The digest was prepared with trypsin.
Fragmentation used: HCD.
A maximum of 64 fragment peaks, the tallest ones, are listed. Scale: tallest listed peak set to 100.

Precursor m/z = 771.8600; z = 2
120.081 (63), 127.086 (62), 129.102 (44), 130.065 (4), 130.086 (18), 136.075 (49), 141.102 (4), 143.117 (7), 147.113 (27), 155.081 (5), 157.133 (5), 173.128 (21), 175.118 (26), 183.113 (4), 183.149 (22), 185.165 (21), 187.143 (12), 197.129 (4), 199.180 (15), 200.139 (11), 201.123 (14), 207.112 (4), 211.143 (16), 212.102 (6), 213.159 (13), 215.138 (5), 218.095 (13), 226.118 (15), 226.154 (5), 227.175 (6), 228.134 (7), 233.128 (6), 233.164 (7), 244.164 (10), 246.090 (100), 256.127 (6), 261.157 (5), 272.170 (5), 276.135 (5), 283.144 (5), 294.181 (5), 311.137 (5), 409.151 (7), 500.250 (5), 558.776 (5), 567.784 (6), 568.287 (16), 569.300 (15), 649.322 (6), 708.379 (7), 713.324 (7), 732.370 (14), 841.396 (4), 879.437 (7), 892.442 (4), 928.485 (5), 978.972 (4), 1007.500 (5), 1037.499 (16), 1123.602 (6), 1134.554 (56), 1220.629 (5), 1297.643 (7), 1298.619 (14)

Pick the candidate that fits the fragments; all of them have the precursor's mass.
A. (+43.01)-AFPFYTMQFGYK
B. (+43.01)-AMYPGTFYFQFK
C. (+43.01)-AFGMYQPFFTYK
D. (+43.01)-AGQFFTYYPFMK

B fits best. How many b and y ions does each candidate match? 1 for A, 11 for B, 1 for C and 1 for D.

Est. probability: 0.90
Assigned peaks: 246.090 [b(2)+], 120.081 [immonium F], 127.086 [int(PG-CO)], 1134.554 [y(9)+], 136.075 [immonium Y], 129.102 [y(1)-H2O+], 147.113 [y(1)+], 130.086 [y(1)-NH3+], 1037.499 [y(8)+], 569.300 [y(4)+], 732.370 [y(5)+], 218.095 [a(2)+], 879.437 [y(6)+], 409.151 [b(3)+], 713.324 [int(PGTFYF)], 649.322 [y(10)++], 567.784 [y(9)++], 256.127 [int(PGT)], 155.081 [int(PG)], 294.181 [y(2)+], 283.144 [int(FY-CO)], 558.776 [y(9)-H2O++], 311.137 [int(FY)], 276.135 [int(FQ)]